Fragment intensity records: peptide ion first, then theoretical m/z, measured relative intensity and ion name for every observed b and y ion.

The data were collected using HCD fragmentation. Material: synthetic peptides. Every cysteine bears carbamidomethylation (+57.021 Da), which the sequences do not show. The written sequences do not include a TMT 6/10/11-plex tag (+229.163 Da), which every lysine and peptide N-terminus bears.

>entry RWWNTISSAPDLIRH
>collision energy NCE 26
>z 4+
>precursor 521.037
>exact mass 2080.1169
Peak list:
156.077 | 0.419 <y1>
269.677 | 0.097 <y4^2>
312.178 | 0.065 <y2>
375.716 | 1.000 <y6^2>
411.235 | 0.065 <y7^2>
425.262 | 0.194 <y3>
487.264 | 0.097 <b5^2>
538.346 | 0.194 <y4>
543.806 | 0.065 <b6^2>
554.809 | 0.032 <y10^2>
587.322 | 0.097 <b7^2>
630.838 | 0.516 <b8^2>
642.690 | 0.194 <b14^3>
653.373 | 0.258 <y5>
666.357 | 0.936 <b9^2>
750.426 | 0.323 <y6>
772.396 | 0.226 <b11^2>

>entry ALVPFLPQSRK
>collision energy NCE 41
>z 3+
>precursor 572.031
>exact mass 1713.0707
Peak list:
301.207 | 0.400 <b1>
310.208 | 0.030 <y3^2>
376.276 | 0.210 <y1>
414.291 | 0.610 <b2>
422.764 | 0.110 <y5^2>
479.306 | 0.040 <y6^2>
513.360 | 1.000 <b3>
552.840 | 0.020 <y7^2>
601.366 | 0.470 <y8^2>
610.413 | 0.030 <b4>
619.409 | 0.020 <y3>
650.901 | 0.090 <y9^2>
669.908 | 0.020 <b10^2>
707.443 | 0.040 <y10^2>
747.467 | 0.020 <y4>
757.481 | 0.280 <b5>
844.520 | 0.300 <y5>
870.565 | 0.070 <b6>
957.604 | 0.040 <y6>
1104.673 | 0.040 <y7>
1201.725 | 0.440 <y8>
1300.794 | 0.020 <y9>

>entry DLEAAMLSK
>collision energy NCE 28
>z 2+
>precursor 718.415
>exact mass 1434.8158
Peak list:
345.197 | 0.830 <b1>
376.276 | 0.490 <y1>
458.281 | 0.450 <b2>
463.308 | 0.770 <y2>
576.392 | 0.540 <y3>
587.324 | 1.000 <b3>
658.361 | 0.580 <b4>
707.432 | 0.680 <y4>
729.398 | 0.740 <b5>
778.469 | 0.570 <y5>
849.507 | 0.610 <y6>
860.439 | 0.550 <b6>
973.523 | 0.420 <b7>
978.549 | 0.300 <y7>
1060.555 | 0.110 <b8>
1091.633 | 0.240 <y8>